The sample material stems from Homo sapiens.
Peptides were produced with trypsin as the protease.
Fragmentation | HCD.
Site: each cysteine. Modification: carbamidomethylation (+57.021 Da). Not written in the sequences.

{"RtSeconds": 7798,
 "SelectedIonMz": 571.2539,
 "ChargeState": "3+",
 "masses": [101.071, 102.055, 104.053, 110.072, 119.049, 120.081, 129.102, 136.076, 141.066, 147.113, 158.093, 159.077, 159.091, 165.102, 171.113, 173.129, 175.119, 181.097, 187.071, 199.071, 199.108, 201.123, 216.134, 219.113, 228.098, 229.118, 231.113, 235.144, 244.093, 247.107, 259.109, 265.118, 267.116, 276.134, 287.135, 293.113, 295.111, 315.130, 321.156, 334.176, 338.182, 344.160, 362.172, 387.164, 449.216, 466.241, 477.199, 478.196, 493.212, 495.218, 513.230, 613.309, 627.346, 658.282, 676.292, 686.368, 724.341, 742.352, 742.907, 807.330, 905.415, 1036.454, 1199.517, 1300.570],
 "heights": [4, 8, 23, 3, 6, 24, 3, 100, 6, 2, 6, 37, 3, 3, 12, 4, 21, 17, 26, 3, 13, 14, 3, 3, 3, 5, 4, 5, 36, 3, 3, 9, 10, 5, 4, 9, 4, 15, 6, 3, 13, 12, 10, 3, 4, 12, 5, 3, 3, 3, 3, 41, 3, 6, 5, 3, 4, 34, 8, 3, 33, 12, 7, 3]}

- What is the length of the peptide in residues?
  Its length is 14 residues.

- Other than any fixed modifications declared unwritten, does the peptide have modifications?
  None.

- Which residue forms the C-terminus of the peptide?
  That is arginine (R).

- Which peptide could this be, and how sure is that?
  DAGAPTYMYEFQYR - 99%

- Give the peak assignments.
    101.07 immonium Q
  102.06 immonium E
  104.05 immonium M
  120.08 immonium F
  136.08 immonium Y
  158.09 y(1)-NH3
  159.08 a(2)
  171.11 internal-PT-CO
  175.12 y(1)
  181.10 internal-PT-H2O
  187.07 b(2)
  199.11 internal-PT
  244.09 b(3)
  247.11 internal-TY-H2O
  265.12 internal-TY
  267.12 internal-YM-CO
  276.13 internal-FQ
  287.14 a(4)
  293.11 internal-YE
  295.11 internal-YM
  315.13 b(4)
  321.16 y(2)-NH3
  338.18 y(2)
  344.16 internal-PTY-H2O
  362.17 internal-PTY
  449.22 y(3)-NH3
  466.24 y(3)
  493.21 internal-PTYM
  495.22 b(6)-H2O
  513.23 b(6)
  613.31 y(4)
  658.28 b(7)-H2O
  676.29 b(7)
  724.34 y(5)-H2O
  742.35 y(5)
  807.33 b(8)
  905.42 y(6)
  1036.45 y(7)
  1199.52 y(8)
  1300.57 y(9)

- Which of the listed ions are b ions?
  b2, b3, b4, b6, b7 and b8.

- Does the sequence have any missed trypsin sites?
  Zero.

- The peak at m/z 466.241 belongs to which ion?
  You are looking at y(3) at m/z 466.241, which corresponds to the last 3 residues (QYR), charge 1+.